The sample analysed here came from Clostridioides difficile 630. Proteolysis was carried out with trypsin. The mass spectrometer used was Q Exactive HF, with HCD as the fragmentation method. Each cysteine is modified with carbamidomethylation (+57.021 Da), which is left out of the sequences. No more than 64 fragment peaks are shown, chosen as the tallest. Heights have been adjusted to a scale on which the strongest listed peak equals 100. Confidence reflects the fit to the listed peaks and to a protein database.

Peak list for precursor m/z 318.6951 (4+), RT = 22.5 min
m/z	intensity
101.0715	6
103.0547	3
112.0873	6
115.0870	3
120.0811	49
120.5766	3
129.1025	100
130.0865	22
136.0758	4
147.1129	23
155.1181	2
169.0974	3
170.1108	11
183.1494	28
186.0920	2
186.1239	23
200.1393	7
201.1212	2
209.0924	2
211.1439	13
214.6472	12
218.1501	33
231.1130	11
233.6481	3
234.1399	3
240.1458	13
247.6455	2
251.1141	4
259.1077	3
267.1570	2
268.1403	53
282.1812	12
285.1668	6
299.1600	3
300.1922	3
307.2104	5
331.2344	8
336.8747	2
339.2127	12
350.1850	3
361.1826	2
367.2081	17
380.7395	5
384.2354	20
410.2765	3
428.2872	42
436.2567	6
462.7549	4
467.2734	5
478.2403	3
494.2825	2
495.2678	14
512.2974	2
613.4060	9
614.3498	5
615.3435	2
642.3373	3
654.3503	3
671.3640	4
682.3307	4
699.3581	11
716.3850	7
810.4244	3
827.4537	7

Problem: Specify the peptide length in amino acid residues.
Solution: A total of 11 residues.

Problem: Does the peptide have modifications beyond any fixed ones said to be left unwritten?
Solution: None.

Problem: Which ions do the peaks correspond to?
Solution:
147.11 y1
218.15 y2
331.23 y3
428.29 y4
214.65 y4 2+
613.41 y6
380.74 y7 2+
285.17 b2
384.24 b3
512.30 b4
716.39 b6
129.10 y1-H2O
130.09 y1-NH3
200.14 y2-H2O
201.12 y2-NH3
410.28 y4-H2O
436.26 y8-NH3 2+
267.16 b2-H2O
268.14 b2-NH3
367.21 b3-NH3
494.28 b4-H2O
495.27 b4-NH3
247.65 b4-H2O 2+
642.34 b5-NH3
699.36 b6-NH3
350.19 b6-NH3 2+
827.45 b7-NH3
462.75 b8-NH3 2+
101.07 a1
183.15 int(PI-CO)
186.12 int(GK)
211.14 int(PI)
282.18 int(PIA)
112.09 imm R-NH3
120.08 imm F

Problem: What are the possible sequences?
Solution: QRVQFGKPIAK, probability 99%

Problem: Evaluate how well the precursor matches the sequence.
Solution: We calculate m/z 318.6950, so the error is +0.2 ppm.

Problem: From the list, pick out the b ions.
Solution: b2, b3, b4 and b6.

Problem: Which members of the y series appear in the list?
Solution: y1, y2, y3, y4, y6 and y7.

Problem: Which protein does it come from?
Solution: Acyl-CoA dehydrogenase, short-chain specific (acdB, Q188I5), residues 265 to 275.